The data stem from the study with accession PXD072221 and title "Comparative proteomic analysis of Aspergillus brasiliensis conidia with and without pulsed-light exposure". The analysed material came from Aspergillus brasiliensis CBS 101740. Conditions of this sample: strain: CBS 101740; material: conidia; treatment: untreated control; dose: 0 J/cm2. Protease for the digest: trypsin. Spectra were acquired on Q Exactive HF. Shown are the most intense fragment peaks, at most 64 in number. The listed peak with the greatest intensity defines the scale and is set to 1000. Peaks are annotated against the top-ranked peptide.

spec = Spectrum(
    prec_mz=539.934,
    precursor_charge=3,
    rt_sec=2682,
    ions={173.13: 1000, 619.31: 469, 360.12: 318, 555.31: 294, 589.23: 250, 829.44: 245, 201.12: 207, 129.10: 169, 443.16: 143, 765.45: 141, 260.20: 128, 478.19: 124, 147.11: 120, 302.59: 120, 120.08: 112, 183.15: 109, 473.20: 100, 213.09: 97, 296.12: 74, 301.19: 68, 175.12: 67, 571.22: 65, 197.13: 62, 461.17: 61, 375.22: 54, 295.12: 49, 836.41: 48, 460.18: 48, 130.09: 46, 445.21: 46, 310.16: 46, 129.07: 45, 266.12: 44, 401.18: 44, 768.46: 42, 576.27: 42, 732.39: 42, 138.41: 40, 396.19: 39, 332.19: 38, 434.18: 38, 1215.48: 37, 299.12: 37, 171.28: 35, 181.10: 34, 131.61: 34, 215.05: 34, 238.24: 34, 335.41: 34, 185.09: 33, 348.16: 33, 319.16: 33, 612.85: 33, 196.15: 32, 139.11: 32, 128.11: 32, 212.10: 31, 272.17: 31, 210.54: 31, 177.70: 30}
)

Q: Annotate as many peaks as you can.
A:
ion	m/z
y1-H2O	129.10
y1-NH3	130.09
y1	147.11
a2	173.13
b2	201.12
y2	260.20
y5²⁺	310.16
internal PDM(ox)	360.12
y3	375.22
internal PDM(ox)T	461.17
internal LPDM(ox)	473.20
y5-CH4SO	555.31
internal PDM(ox)TQ	589.23
y5	619.31
y6	732.39
y7-CH4SO	765.45
y7	829.44

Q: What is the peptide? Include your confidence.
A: SLPDM(ox)TQPLPM(ox)DIK - 99%

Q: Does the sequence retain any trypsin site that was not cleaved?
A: Count: 0.